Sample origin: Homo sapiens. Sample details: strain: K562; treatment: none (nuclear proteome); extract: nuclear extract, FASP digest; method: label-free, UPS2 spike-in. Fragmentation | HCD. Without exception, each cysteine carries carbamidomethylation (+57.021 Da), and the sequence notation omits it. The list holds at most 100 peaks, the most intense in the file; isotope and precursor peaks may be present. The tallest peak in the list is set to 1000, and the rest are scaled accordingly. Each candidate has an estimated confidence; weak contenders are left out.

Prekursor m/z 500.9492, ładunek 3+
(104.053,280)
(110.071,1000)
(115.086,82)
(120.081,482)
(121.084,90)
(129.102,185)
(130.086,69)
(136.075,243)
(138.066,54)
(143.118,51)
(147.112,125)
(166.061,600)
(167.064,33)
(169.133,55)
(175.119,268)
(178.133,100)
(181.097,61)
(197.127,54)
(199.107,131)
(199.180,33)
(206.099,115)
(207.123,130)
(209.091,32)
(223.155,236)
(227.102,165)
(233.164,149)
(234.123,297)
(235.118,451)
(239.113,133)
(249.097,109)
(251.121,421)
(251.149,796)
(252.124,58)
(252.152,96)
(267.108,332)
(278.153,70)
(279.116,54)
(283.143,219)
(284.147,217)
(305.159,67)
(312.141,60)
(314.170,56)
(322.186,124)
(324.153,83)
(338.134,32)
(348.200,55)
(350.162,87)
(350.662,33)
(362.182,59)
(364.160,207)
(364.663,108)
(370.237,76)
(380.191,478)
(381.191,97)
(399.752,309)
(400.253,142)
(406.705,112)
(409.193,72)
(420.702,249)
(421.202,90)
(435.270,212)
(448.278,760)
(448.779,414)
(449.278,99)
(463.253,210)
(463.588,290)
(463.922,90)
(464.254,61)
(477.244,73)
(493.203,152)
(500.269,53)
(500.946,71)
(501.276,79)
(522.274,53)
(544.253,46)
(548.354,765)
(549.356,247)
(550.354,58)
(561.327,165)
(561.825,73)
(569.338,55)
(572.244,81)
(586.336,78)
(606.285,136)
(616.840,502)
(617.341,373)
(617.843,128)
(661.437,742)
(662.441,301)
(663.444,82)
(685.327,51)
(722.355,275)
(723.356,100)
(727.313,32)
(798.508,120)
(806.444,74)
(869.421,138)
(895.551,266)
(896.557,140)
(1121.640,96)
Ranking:
1) IHEPEPHILLFR, 99%
Formula: C71H109N19O17 | Precursor mass error: +0.6 ppm | Backbone bonds with an ion: 11 of 11 | Precursor neutral mass: 1499.826 Da | Residues the ladder does not order: none
What each peak is:
- 110.071: imm. H
- 120.081: imm. F
- 121.084: imm. F M+1
- 175.119: y1
- 199.107: internal-EP-CO
- 207.123: internal-PH-CO
- 209.091: internal-EP-H2O
- 223.155: a2
- 227.102: internal-EP
- 235.118: internal-PH
- 239.113: internal-HE-CO
- 249.097: internal-HE-H2O
- 251.149: b2
- 252.152: b2 M+1
- 267.108: internal-HE
- 305.159: y2-NH3
- 322.186: y2
- 324.153: internal-PEP
- 348.200: internal-PHI
- 362.182: b3-H2O
- 364.160: internal-HEP
- 380.191: b3
- 399.752: y6²⁺
- 400.253: y6²⁺ M+1
- 420.702: b7²⁺
- 421.202: b7²⁺ M+1
- 435.270: y3
- 448.278: y7²⁺
- 448.779: y7²⁺ M+1
- 449.278: y7²⁺ M+2
- 463.253: y11³⁺
- 463.588: y11³⁺ M+1
- 463.922: y11³⁺ M+2
- 464.254: y11³⁺ M+3
- 477.244: b4
- 493.203: internal-HEPE
- 500.946: precursor³⁺
- 501.276: precursor³⁺ M+1
- 548.354: y4
- 549.356: y4 M+1
- 550.354: y4 M+2
- 561.327: y9²⁺
- 561.825: y9²⁺ M+1
- 606.285: b5
- 616.840: y10-H2O²⁺
- 617.341: y10-H2O²⁺ M+1
- 617.843: y10-H2O²⁺ M+2
- 661.437: y5
- 662.441: y5 M+1
- 663.444: y5 M+2
- 685.327: b6-H2O
- 895.551: y7
- 896.557: y7 M+1
- 1121.640: y9